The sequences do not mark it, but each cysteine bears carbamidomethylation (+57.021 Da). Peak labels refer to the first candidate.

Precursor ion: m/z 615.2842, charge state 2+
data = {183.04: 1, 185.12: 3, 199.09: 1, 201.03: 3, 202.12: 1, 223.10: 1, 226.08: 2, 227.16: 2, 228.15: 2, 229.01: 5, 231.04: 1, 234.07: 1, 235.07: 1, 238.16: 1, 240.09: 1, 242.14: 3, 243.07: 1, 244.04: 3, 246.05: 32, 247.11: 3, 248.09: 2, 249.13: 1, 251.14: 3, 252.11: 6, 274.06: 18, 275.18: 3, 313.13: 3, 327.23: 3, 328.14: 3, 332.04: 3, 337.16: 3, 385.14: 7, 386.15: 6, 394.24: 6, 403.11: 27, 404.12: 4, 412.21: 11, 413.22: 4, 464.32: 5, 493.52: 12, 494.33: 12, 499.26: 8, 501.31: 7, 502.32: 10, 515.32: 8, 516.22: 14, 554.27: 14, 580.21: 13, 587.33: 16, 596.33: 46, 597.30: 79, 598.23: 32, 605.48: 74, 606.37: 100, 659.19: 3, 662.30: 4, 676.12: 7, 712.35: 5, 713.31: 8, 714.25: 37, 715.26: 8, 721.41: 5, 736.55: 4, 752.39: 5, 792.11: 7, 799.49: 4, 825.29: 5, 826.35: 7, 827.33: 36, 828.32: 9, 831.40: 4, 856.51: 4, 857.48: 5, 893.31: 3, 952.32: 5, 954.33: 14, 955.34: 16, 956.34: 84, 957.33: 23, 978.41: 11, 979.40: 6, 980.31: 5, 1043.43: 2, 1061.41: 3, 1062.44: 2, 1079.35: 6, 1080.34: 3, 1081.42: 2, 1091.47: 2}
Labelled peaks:
m/z 337.16: y_3 +SVK(+4)
m/z 394.24: y_4 +G
m/z 554.27: y_5 +C
m/z 714.25: y_6 +C
m/z 827.33: y_7 +L
m/z 956.34: y_8 +E
m/z 274.06: b_2 +CI
m/z 403.11: b_3 +E
m/z 516.22: b_4 +L
m/z 893.31: b_7 +CCG
m/z 980.31: b_8 +S
m/z 1079.35: b_9 +V
m/z 385.14: b_3-18
m/z 1061.41: b_9-18
m/z 246.05: a_2
m/z 952.32: a_8
m/z 606.37: precursor-18(2+)
m/z 404.12: b_3+i
m/z 715.26: y_6+i
m/z 828.32: y_7+i
m/z 957.33: y_8+i
m/z 1062.44: b_9-18+i
m/z 1080.34: b_9+i
Candidate: CIELCCGSVK(+4)
Chance of being right: 99%
Elemental formula: C48H80[2H]4N14O17S3 | Monoisotopic mass: 1228.5552 Da | Mass error: -1.1 ppm | Measured neutral mass: 1228.554 Da | Stretches of unproven order: C1-I2

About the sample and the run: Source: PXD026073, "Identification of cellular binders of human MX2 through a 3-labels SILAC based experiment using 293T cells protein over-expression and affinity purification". In terms of species, the sample is from Homo sapiens. SILAC-labelled 293T cells transfected with tagged constructs; streptavidin affinity purification; pooled samples on SDS-PAGE, in-gel trypsin digestion; nanoLC C18 reversed phase, Orbitrap Velos Pro, data-dependent Top20 CID. Sample details: strain: 293T; material: cell lysate; extract: streptavidin affinity purification. Protease: trypsin. MS/MS acquired on LTQ Orbitrap Velos. Fragment masses are of low resolution, good to about 0.5 m/z.